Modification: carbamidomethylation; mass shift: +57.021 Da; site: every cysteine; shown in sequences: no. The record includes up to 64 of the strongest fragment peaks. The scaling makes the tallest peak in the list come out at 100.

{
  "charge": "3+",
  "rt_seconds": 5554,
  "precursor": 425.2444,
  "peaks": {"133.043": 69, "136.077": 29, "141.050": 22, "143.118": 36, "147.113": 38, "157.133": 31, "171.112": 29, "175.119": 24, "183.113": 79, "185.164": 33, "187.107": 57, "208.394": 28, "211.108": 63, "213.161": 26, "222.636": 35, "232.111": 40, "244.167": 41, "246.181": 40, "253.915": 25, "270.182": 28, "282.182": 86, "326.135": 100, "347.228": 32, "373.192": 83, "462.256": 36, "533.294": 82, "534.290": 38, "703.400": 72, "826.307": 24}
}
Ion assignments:
* 133.043 = imm. C(cam)
* 147.113 = y1
* 185.164 = a2
* 213.161 = b2
* 246.181 = y2
* 270.182 = internal VGL
* 347.228 = y3
* 373.192 = b3
* 462.256 = y4
* 533.294 = y5
* 703.400 = y7
Peptide matches:
  VLCVVGLADTVK (prob. 0.99)
Modifications: only the fixed ones | Calculated monoisotopic mass: 1272.7112 Da | Matched intensity: 41% | Backbone bonds with an ion: 8 of 11 | Observed mass: 1272.711 Da

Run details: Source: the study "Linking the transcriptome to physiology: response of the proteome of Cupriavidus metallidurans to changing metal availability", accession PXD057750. The sample analysed here came from Cupriavidus metallidurans CH34. Experimental condition: medium: Tris-buffered mineral salt medium with sodium gluconate. The enzyme used for digestion was trypsin. Fragmentation by HCD; spectra measured on Orbitrap Exploris 480.